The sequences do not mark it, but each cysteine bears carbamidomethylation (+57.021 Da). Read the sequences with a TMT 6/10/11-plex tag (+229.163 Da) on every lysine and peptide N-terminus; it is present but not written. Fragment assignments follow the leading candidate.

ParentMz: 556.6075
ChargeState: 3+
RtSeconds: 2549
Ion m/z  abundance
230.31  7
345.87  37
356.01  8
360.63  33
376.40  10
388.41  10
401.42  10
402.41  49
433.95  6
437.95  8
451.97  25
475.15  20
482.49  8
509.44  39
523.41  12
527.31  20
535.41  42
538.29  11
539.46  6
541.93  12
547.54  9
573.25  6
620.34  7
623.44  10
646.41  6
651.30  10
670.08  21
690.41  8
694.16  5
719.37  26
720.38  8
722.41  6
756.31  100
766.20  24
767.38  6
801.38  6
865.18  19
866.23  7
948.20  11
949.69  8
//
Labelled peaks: [(345.87, "b3++"), (402.41, "b4++"), (451.97, "b5++"), (509.44, "b6++"), (527.31, "b2"), (538.29, "y4"), (623.44, "b8++"), (651.30, "y5"), (690.41, "b3"), (766.20, "y6"), (767.38, "y6 iso1"), (865.18, "y7"), (866.23, "y7 iso1")]
Best hit: CHYLVDLDTM[Oxidation]R
Assignment confidence: very strong
Mass error: -0.2 ppm | Cleavages seen: 7 of 10 | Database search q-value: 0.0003 | Protein match: Alpha-1,2-mannosyltransferase ALG9 (ALG9, Q9H6U8) | Protein positions: 533-543 | Protein's organism: Homo sapiens | Precursor neutral mass: 1666.801 Da | Order taken from the database: C1-H2, T9-R11

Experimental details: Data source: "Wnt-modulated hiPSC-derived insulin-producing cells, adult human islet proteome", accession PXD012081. The origin of the sample is Homo sapiens. Sample conditions: run type: fraction series; material: hiPSC-derived pancreatic endocrine cells and adult pancreatic islets (mixed in TMT pool); extract: basic pH reversed-phase peptide fraction. The protein sample was treated with trypsin for digestion. The fragmentation method was CID, and the measurements were made on Orbitrap Fusion. The fragment scans are low resolution (about ±0.5 m/z).